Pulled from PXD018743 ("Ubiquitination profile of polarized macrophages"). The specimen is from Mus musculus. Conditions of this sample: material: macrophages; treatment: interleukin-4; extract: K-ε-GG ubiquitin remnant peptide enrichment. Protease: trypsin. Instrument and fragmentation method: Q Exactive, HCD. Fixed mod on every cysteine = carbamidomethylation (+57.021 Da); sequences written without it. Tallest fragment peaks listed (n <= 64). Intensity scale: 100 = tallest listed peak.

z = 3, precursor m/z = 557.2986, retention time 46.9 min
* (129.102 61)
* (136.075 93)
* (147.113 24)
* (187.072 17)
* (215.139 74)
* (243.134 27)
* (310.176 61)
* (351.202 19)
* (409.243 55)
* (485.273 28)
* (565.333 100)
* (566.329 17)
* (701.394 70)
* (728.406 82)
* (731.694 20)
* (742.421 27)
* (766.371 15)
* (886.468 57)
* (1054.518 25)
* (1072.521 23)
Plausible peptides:
1. IEK(+114.04)IGEGTYGVVYK: 0.99
Modified residues: a diglycine remnant of ubiquitin on K3
Chemical formula: C76H120N18O24
Calculated mass: 1668.8723 Da
Precursor mass error: +1.0 ppm
Bonds covered: 9 of 13
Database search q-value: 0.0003
Peak labels:
y5 565.333
Y immonium 136.075
y6 728.406
a2 215.139
y2 310.176
y1-H2O 129.102
y8 886.468
y3 409.243
b3 485.273
b2 243.134
y10-H2O 1054.518
y1 147.113
y10 1072.521
internal GE 187.072